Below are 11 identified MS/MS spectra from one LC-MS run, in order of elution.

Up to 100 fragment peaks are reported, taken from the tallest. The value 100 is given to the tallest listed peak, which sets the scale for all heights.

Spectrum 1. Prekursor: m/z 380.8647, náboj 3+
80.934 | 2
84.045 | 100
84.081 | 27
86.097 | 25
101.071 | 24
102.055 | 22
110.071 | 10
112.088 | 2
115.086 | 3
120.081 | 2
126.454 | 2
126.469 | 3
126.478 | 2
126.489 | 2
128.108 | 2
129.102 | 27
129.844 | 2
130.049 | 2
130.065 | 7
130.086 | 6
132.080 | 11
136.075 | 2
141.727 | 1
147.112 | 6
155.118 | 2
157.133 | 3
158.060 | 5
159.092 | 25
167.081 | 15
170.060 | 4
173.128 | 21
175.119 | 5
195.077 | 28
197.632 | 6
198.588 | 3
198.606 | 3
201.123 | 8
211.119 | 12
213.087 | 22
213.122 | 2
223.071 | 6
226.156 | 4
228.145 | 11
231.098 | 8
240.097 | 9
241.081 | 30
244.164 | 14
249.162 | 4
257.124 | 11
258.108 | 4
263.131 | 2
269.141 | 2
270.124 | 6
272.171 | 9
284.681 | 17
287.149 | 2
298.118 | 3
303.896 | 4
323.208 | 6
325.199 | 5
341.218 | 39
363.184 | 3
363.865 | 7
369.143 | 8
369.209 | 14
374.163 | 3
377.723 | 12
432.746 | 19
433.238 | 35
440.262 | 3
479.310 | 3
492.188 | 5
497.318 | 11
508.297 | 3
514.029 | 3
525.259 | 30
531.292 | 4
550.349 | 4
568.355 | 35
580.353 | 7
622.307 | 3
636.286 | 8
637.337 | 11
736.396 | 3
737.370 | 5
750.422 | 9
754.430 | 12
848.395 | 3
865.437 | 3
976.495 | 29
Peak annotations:
y1	147.112
y2	244.164
y3	341.218
y4	497.318
y4++	249.162
y5	568.355
y5++	284.681
y6	754.430
y6++	377.723
y1-H2O	129.102
y1-NH3	130.086
y2-H2O	226.156
y3-H2O	323.208
y4-H2O	479.310
y6-NH3++	369.209
y7-NH3++	433.238
b2-H2O	241.081
b3-H2O	369.143
a1	102.055
a2	231.098
internal ARP	325.199
imm. E-H2O	84.045
imm. K-NH3	84.081
imm. Q	101.071
imm. R-NH3	112.088
imm. W	159.092
Ranking: {"EEQWARPPK": "secure"}

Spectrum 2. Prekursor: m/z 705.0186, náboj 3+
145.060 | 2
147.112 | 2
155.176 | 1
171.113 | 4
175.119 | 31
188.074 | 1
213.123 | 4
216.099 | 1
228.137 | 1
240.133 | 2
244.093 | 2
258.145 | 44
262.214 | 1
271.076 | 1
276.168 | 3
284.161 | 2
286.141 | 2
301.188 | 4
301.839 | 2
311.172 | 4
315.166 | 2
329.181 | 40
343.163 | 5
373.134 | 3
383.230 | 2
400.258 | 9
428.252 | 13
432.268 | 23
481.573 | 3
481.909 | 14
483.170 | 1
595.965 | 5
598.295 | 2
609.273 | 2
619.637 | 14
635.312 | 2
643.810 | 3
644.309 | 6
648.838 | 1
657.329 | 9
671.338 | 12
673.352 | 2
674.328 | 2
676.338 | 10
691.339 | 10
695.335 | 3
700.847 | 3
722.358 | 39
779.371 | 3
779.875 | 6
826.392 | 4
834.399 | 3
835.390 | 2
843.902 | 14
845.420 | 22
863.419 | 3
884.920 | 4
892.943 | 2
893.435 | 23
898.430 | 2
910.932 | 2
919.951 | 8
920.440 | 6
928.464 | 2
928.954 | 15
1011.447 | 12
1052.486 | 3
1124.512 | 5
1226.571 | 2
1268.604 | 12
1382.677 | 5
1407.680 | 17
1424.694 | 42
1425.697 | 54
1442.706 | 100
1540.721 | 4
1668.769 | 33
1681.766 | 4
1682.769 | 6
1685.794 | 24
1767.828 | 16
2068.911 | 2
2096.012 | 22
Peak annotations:
y1	175.119
y3	432.268
y7	845.420
y12	1442.706
y13++	779.371
y14	1685.794
y15++	892.943
y16++	928.464
b2	145.060
b3	258.145
b4	329.181
b5	428.252
b7	671.338
b16	1681.766
y12-H2O	1424.694
y12-NH3	1425.697
y13-NH3	1540.721
y14-NH3	1668.769
y14-H2O++	834.399
y15-NH3	1767.828
y16-NH3++	919.951
b3-H2O	240.133
b4-H2O	311.172
b13-H2O++	674.328
a4	301.188
a5	400.258
internal GL	171.113
internal SQ	216.099
internal QD	244.093
internal VQD	343.163
internal PSQRE	598.295
b16 isotope	1682.769
Ranking: {"SGLAVQDPSQREPNSDTRR": "secure"}

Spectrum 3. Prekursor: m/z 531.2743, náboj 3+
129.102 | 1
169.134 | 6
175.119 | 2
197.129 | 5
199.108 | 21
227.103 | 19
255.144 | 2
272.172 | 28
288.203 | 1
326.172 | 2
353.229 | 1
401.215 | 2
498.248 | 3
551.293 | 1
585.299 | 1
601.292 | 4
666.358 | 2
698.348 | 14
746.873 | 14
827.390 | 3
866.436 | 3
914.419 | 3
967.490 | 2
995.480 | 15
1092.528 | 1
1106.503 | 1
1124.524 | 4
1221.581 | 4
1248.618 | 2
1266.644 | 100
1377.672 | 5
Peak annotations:
y1	175.119
y2	272.172
y3	401.215
y5	601.292
y7	827.390
y8	914.419
y10++	585.299
y11	1266.644
y12++	698.348
y13++	746.873
y13+++	498.248
b2	197.129
b3	326.172
y2-NH3	255.144
y12-H2O	1377.672
a2	169.134
internal PE-CO	199.108
internal PE	227.103
internal PVR	353.229
internal PEPVRS	666.358
Ranking: {"VPEPVRSPEAEEPR": "secure"}

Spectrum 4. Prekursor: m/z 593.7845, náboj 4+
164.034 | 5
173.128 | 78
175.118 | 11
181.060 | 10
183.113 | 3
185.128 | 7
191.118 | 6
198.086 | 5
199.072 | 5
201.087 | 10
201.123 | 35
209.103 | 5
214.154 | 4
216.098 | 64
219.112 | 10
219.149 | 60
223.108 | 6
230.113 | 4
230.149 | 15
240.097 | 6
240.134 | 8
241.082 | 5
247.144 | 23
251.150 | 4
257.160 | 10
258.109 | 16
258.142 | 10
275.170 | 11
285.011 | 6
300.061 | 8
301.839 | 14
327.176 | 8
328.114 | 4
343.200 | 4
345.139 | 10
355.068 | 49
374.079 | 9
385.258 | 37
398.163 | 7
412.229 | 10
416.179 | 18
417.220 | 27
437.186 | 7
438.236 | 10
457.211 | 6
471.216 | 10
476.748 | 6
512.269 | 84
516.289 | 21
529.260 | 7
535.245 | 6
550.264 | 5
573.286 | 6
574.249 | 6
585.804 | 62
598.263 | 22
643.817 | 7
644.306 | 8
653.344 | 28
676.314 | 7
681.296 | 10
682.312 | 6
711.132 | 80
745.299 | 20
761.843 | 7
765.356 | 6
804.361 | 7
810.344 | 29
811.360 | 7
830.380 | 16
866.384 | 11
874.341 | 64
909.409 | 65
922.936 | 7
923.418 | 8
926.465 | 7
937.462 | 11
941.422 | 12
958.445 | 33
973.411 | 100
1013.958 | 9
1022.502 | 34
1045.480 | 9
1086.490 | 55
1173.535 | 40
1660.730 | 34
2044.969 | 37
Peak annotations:
y2	275.170
y3	438.236
y4	598.263
y5	745.299
y6	874.341
y7	973.411
y8	1086.490
y10++	676.314
y12++	761.843
y13++	830.380
b2	201.123
b5	529.260
b12++	643.817
y2-H2O	257.160
y2-NH3	258.142
y5-CH4SO	681.296
y6-CH4SO	810.344
y7-CH4SO	909.409
y8-CH4SO	1022.502
y8-NH3++	535.245
y10-CH4SO++	644.306
y17-NH3++	1013.958
b2-H2O	183.113
a2	173.128
internal SQE	345.139
internal SQEA	416.179
internal GNHQ	437.186
Ranking: {"LSQEALAHGNHQIVEM[Oxidation]C[Carbamidomethyl]YQK": "secure"}

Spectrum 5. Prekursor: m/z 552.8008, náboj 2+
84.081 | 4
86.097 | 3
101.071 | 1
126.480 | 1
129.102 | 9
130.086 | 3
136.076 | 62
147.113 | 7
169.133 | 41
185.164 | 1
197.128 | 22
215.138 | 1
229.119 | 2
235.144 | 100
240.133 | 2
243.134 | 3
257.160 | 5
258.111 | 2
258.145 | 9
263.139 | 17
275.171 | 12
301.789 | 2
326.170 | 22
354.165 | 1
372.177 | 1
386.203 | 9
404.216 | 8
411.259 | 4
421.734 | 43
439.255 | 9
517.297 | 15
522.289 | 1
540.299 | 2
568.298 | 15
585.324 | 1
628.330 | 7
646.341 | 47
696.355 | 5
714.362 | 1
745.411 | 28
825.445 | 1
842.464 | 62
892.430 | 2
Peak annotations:
y1	147.113
y2	275.171
y3	404.216
y4	517.297
y5	646.341
y6	745.411
y7	842.464
y7++	421.734
b2	263.139
y1-H2O	129.102
y1-NH3	130.086
y2-H2O	257.160
y2-NH3	258.145
y3-H2O	386.203
y5-H2O	628.330
y7-NH3	825.445
a2	235.144
internal VP-CO	169.133
internal VP	197.128
internal EI-CO	215.138
internal VE	229.119
internal EI	243.134
internal EQ	258.111
internal PVE	326.170
internal EIE-H2O	354.165
internal EIE	372.177
internal PVEI	439.255
internal PVEIE	568.298
internal PVEIEQ	696.355
imm. K-NH3	84.081
imm. L/I	86.097
imm. Q	101.071
imm. Y	136.076
Ranking: {"YVPVEIEQK": "secure"}

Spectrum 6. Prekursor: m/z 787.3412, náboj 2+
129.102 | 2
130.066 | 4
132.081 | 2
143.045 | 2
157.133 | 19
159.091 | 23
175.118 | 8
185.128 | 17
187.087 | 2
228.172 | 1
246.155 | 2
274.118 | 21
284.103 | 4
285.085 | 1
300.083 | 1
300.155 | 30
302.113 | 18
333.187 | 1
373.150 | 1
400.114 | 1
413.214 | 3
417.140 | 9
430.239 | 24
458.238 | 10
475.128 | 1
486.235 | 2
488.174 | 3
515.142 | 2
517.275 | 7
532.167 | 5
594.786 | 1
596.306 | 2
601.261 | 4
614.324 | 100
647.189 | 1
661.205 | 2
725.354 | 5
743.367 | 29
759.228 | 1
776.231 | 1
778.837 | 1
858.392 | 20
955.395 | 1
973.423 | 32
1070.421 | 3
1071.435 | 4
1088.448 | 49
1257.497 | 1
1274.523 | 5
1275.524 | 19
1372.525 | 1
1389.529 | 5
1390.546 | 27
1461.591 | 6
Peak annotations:
y1	175.118
y2	246.155
y3	333.187
y4	430.239
y5	517.275
y6	614.324
y7	743.367
y8	858.392
y9	973.423
y10	1088.448
y11	1274.523
b2	185.128
b3	300.155
b4	486.235
b5	601.261
y4-NH3	413.214
y7-H2O	725.354
y11-NH3	1257.497
y12-NH3	1372.525
a2	157.133
a4	458.238
internal DW-CO	274.118
internal DW	302.113
internal ADW	373.150
internal DWD	417.140
internal DDDE	475.128
internal ADWD	488.174
internal DWDD	532.167
imm. W	159.091
Ranking: {"LADWDDDEPSPSAR": "secure"}

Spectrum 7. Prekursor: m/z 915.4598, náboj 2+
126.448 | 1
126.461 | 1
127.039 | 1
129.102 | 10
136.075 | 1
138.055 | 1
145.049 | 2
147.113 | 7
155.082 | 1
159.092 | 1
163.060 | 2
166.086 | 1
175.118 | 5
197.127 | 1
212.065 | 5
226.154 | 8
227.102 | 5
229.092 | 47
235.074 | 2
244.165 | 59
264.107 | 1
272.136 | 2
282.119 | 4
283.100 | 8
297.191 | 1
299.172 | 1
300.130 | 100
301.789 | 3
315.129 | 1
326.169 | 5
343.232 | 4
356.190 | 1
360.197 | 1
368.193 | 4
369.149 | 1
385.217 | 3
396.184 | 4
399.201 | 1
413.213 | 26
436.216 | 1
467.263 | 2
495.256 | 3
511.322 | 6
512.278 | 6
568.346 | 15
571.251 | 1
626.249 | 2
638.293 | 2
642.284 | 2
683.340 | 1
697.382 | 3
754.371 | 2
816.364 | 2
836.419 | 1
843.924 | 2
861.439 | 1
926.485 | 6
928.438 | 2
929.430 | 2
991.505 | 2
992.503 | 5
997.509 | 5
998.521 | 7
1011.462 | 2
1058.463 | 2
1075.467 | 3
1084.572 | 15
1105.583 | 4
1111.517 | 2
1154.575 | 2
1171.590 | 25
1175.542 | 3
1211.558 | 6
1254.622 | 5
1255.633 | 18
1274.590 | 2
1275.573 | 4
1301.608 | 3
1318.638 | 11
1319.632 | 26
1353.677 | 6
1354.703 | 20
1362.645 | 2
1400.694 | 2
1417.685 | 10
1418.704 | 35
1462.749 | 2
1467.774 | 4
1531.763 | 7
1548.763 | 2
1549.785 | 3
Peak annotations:
y1	147.113
y2	244.165
y3	343.232
y5	511.322
y6	568.346
y7	697.382
y9	926.485
y11	1084.572
y12	1171.590
y13	1318.638
y14	1417.685
b2	229.092
b3	300.130
b4	413.213
b5	512.278
y1-H2O	129.102
y2-H2O	226.154
y12-NH3	1154.575
y13-CH4SO	1254.622
y13-NH3	1301.608
y14-NH3	1400.694
b2-NH3	212.065
b3-H2O	282.119
b3-NH3	283.100
b4-NH3	396.184
b5-NH3	495.256
b6-NH3	642.284
b8-NH3	816.364
a3	272.136
a4	385.217
internal GP	155.082
internal VP	197.127
internal M[Oxidation]S	235.074
internal NAI	299.172
internal QEG	315.129
internal IVM[Oxidation]	360.197
Ranking: {"NNAIVM[Oxidation]SSATQEGPAVPK": "secure"}

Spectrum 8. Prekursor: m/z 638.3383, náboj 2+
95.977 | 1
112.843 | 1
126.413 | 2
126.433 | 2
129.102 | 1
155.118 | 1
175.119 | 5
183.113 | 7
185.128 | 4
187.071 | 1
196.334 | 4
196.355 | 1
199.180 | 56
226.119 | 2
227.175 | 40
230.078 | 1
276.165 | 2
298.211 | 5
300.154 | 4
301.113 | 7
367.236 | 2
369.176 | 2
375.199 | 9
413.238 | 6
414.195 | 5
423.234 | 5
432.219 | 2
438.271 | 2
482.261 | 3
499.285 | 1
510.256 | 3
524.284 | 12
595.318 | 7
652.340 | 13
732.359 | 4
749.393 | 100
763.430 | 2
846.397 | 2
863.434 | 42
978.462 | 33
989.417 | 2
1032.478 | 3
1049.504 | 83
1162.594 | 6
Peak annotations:
y1	175.119
y2	276.165
y3	423.234
y4	524.284
y5	595.318
y6	652.340
y7	749.393
y7++	375.199
y8	863.434
y8++	432.219
y9	978.462
y10	1049.504
y11	1162.594
b2	227.175
b3	298.211
b4	413.238
y7-NH3	732.359
y10-NH3	1032.478
b5-NH3	510.256
a2	199.180
internal LA	185.128
internal AD	187.071
internal PGA	226.119
internal DN	230.078
internal LAD	300.154
internal ADN	301.113
internal LADN	414.195
Ranking: {"ILADNPGATFTR": "secure"}

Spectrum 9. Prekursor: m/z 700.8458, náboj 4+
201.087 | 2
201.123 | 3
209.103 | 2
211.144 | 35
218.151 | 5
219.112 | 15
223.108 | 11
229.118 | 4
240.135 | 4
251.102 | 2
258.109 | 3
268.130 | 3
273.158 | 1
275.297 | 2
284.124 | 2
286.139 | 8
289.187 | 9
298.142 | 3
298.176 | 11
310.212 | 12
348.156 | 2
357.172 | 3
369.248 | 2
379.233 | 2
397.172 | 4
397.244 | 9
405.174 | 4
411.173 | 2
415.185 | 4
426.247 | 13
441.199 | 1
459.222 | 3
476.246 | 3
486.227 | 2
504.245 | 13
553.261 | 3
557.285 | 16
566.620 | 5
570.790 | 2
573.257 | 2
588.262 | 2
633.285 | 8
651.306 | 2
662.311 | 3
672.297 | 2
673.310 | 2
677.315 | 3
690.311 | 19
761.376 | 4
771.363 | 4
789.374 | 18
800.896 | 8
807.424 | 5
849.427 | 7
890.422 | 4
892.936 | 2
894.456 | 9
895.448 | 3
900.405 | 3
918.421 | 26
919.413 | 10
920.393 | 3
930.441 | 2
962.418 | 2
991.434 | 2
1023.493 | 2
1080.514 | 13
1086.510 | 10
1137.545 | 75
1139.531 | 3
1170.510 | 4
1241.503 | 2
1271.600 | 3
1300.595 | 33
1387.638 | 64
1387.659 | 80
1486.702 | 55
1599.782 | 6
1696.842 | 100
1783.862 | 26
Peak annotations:
y2	218.151
y3	289.187
y4	426.247
y5	557.285
y7	807.424
y8	894.456
y9	1023.493
y10	1080.514
y11	1137.545
y12	1300.595
y13	1387.638
y14	1486.702
y15	1599.782
y16	1696.842
y17	1783.862
b2	219.112
b3	348.156
b4	405.174
b5	504.245
b6	633.285
b7	690.311
b8	789.374
b9	918.421
y2-NH3	201.123
y6-NH3	677.315
b5-H2O	486.227
b7-H2O	672.297
b8-H2O	771.363
b9-H2O	900.405
b11-H2O	1086.510
a5	476.246
a7	662.311
a8	761.376
a9	890.422
internal AE	201.087
internal HA	209.103
internal PL	211.144
internal SY-CO	223.108
internal VE	229.118
internal SY	251.102
internal AEG	258.109
internal EGV-H2O	268.130
internal EGV	286.139
internal SPL	298.176
internal PLV	310.212
internal VSPL	397.244
Ranking: {"FAEGVEGVEVSPLVSYGGESLHMHAAK": "secure"}

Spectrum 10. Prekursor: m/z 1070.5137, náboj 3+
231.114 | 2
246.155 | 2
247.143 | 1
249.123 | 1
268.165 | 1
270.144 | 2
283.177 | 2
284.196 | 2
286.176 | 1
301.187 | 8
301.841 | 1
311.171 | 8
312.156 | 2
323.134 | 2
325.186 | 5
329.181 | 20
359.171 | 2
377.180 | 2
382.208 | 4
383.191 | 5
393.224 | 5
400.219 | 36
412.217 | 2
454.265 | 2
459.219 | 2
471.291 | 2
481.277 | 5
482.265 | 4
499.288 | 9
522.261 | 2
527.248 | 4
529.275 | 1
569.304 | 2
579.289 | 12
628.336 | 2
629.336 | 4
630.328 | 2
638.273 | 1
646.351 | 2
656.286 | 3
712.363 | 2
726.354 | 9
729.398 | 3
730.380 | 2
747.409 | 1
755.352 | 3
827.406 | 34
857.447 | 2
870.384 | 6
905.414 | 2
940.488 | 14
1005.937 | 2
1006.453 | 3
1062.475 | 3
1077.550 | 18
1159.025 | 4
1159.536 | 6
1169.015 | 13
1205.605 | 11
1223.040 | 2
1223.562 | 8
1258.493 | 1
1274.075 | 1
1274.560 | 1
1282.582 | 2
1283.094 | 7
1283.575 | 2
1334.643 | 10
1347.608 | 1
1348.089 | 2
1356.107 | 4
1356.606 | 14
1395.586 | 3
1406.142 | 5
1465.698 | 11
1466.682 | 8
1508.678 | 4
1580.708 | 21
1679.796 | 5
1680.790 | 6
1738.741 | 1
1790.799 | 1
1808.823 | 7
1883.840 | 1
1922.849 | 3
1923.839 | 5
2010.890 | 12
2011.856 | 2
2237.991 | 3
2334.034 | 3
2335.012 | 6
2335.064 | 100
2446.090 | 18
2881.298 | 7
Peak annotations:
y2	246.155
y3	393.224
y4	522.261
y5	579.289
y6	726.354
y7	827.406
y8	940.488
y9	1077.550
y10	1205.605
y11	1334.643
y12	1465.698
y13	1580.708
y14	1679.796
y15	1808.823
y16	1923.839
y17	2010.890
y17++	1005.937
y18++	1062.475
y19	2237.991
y20	2335.064
y22++	1282.582
y23++	1356.107
y25	2881.298
b3	329.181
b4	400.219
b5	499.288
b6	646.351
b7	747.409
y15-H2O	1790.799
y20-H2O++	1159.025
y20-NH3++	1159.536
y21-NH3	2446.090
y21-H2O++	1223.040
y21-NH3++	1223.562
y22-NH3++	1274.075
y23-NH3++	1347.608
b3-H2O	311.171
b3-NH3	312.156
b4-H2O	382.208
b4-NH3	383.191
b5-H2O	481.277
b5-NH3	482.265
b6-H2O	628.336
b6-NH3	629.336
b7-H2O	729.398
b7-NH3	730.380
b8-H2O	857.447
a3	301.187
a5	471.291
internal FT-H2O	231.114
internal VF	247.143
internal FT	249.123
internal TLA-H2O	268.165
internal LAV	284.196
internal TLA	286.176
internal PNL	325.186
internal FTQ-H2O	359.171
internal FTQ	377.180
internal PNLS	412.217
internal PNLSD	527.248
internal PNLSDE	656.286
y23++ isotope	1356.606
y14 isotope	1680.790
Ranking: {"NTLAVFTQPNLSDEVDMEQHITFGEFAR": "secure"}

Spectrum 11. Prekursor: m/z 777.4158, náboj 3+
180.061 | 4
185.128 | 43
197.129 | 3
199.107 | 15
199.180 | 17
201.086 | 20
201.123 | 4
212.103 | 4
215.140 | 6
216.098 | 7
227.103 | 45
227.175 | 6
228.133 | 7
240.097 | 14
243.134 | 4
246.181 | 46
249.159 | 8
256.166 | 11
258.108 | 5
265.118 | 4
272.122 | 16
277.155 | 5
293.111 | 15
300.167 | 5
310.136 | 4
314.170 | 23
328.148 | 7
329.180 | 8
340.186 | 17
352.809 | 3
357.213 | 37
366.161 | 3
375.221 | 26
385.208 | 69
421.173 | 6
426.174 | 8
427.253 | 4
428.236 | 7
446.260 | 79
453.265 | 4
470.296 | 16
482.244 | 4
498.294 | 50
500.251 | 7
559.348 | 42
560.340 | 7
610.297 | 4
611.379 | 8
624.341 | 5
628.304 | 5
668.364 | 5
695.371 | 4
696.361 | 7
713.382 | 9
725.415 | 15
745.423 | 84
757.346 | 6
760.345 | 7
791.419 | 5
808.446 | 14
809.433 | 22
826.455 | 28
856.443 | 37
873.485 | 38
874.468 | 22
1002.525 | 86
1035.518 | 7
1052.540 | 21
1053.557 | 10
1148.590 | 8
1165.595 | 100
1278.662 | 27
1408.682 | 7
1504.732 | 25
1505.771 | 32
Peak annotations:
y2	246.181
y3	375.221
y4	446.260
y5	559.348
y6	745.423
y7	873.485
y8	1002.525
y9	1165.595
y10	1278.662
b2	185.128
b3	256.166
b4	385.208
b5	498.294
b6	611.379
b7	725.415
b8	826.455
y3-H2O	357.213
y7-NH3	856.443
y7-H2O++	428.236
b8-H2O	808.446
b8-NH3	809.433
b10-NH3	1035.518
a5	470.296
internal TP	199.107
internal IL-CO	199.180
internal AE	201.086
internal EI-CO	215.140
internal NT	216.098
internal PE	227.103
internal IL	227.175
internal LN	228.133
internal EQ-H2O	240.097
internal EI	243.134
internal LY-CO	249.159
internal EQ	258.108
internal YE-CO	265.118
internal AAE	272.122
internal LY	277.155
internal YE	293.111
internal AEI	314.170
internal TPE	328.148
internal LNT	329.180
internal PEL	340.186
internal YEQ	421.173
internal AEIL	427.253
internal WLAE	500.251
internal PELYEQ	760.345
Ranking: {"IAAEILNTPELYEQWLAEVK": "secure"}

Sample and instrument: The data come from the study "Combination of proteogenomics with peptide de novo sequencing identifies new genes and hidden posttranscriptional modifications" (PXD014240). This sample is of Sordaria macrospora origin. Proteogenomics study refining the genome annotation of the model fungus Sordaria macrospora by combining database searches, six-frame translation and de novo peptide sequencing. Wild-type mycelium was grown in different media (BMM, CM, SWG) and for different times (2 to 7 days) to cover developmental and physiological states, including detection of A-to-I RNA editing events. Experimental condition: strain: R19027 (wild type); genotype: wild type; genome: PRJNA391581; material: mycelium; time: 7 days; medium: BMM liquid medium; method: trypsin digestion, pH 8. The proteins were cleaved with trypsin.